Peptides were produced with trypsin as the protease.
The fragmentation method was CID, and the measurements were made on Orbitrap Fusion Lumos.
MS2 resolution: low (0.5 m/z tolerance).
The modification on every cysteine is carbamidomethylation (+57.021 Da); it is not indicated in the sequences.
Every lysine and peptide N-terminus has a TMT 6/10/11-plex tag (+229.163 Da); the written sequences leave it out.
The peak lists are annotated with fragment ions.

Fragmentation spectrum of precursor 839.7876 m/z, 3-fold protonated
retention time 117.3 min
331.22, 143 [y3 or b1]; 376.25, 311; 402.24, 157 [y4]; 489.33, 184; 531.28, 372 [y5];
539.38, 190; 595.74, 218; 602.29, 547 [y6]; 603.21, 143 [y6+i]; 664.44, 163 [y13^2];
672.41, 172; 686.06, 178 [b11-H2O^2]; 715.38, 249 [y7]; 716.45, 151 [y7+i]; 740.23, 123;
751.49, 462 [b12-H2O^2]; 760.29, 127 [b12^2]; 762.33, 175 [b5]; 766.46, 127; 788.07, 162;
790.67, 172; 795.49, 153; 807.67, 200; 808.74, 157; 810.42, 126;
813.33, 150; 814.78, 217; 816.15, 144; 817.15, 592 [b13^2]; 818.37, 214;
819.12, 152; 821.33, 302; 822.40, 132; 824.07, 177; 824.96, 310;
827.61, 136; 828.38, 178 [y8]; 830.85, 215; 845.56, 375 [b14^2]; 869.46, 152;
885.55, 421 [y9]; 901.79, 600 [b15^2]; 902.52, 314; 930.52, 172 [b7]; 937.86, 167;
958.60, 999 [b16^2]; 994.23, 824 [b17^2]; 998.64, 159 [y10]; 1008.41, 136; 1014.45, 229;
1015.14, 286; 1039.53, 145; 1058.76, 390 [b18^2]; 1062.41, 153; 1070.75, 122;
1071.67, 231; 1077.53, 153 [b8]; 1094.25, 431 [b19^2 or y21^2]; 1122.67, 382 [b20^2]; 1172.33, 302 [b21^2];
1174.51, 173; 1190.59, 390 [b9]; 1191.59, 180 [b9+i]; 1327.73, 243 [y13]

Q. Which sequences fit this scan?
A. TQTSDPAM[Oxidation]LPTMIGLLAEAGVR (confidence 99%)

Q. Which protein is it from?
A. D-3-phosphoglycerate dehydrogenase (PHGDH, O43175), residues 470 to 491.

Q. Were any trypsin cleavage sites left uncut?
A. Missed sites: 0.